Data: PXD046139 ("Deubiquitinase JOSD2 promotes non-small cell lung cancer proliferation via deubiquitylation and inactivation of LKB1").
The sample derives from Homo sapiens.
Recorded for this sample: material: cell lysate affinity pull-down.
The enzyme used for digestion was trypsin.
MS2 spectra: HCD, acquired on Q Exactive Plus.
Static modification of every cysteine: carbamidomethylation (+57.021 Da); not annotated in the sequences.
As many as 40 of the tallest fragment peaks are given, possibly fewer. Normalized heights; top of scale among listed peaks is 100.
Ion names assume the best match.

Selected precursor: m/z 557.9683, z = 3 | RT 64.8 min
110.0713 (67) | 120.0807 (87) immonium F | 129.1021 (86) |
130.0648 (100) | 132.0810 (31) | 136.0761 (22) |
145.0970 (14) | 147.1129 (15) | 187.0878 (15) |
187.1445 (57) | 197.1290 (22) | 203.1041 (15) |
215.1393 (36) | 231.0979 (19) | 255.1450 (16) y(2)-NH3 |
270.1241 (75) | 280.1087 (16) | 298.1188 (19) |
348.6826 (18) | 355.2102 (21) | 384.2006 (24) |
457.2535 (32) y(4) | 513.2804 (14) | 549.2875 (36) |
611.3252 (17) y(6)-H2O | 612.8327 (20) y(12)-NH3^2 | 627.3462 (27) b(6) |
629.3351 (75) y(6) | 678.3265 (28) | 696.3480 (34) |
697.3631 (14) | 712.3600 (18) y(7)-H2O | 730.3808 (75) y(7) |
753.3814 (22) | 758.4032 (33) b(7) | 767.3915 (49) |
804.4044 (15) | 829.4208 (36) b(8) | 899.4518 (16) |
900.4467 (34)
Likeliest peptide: FPSVPVMALTATANPR
Confidence: high
Other possibilities: nothing close
Elemental formula: C75H122N20O21S
Calculated mass: 1670.8814 Da
Precursor error: +1.0 ppm
Share of listed intensity explained: 32%
Backbone bonds with an ion: 6 of 15
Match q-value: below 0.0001
Protein match: RecQ-like DNA helicase BLM (BLM, P54132)
Position in protein: 821-836
Observed mass: 1670.883 Da